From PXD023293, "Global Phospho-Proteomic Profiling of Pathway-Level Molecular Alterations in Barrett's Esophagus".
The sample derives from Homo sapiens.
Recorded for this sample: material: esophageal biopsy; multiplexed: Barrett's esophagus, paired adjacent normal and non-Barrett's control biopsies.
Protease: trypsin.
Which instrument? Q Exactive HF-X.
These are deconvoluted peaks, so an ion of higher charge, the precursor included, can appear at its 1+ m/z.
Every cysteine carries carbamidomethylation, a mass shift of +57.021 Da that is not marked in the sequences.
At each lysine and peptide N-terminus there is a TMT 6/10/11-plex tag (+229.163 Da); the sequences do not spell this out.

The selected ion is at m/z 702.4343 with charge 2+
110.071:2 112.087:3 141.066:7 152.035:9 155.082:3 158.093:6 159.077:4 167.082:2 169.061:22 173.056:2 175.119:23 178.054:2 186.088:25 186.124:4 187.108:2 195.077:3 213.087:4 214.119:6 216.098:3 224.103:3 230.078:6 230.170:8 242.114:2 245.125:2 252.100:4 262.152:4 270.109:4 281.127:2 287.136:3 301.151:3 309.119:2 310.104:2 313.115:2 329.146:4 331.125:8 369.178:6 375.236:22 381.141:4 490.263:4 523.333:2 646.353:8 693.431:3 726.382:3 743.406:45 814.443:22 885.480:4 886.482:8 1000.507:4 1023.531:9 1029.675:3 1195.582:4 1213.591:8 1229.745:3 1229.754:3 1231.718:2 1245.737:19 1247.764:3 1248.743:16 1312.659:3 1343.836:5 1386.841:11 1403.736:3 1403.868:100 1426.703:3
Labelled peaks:
p 1403.868
y1 175.119
cleaved tag 230.170
y1-17 158.093
y2-17 287.136
Imm-R-17 112.087
p-18^2+ 693.431
b7 1229.754
b5 1029.675
y7^2+ 523.333
Peptide: EKLLSAER
Est. probability: 0.70
Lower-ranked matches: EEKLAISR 0.10
Measured neutral mass: 1402.854 Da